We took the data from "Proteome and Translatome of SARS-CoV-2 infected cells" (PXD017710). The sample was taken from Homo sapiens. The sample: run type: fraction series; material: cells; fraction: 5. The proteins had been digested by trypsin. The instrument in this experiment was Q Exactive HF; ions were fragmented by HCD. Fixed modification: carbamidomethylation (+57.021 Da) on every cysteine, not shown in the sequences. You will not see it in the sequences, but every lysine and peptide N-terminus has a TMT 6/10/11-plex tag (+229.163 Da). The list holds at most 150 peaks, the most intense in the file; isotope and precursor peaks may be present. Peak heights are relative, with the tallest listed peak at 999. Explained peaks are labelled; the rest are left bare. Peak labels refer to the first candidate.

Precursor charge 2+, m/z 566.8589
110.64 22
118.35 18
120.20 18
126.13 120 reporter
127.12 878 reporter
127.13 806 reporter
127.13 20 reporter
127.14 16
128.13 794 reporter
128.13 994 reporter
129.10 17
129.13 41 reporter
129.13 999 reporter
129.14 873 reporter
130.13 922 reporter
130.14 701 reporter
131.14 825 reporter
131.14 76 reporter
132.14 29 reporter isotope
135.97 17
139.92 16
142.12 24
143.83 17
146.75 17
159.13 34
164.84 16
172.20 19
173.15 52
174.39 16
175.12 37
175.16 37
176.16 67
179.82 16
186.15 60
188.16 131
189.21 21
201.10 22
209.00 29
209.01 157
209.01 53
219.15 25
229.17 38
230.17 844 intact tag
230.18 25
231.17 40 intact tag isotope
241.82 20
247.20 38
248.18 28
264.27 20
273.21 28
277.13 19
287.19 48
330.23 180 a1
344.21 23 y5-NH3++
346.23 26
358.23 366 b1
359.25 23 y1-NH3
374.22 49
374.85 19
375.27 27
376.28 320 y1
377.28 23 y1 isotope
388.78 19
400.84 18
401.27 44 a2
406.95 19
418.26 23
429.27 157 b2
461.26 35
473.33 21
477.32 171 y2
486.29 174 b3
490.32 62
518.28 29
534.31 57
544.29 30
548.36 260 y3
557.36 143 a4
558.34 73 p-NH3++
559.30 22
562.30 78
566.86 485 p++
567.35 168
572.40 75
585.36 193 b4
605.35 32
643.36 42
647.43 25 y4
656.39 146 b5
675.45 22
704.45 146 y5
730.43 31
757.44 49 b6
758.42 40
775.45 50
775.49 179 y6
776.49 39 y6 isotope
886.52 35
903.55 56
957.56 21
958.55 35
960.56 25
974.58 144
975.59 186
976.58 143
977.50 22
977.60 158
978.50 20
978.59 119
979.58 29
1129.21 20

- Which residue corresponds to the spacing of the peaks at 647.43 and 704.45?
  Taking the difference yields 57.02, in agreement with glycine (G), residue mass 57.02.

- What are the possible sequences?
  1. QAGVATK | 99%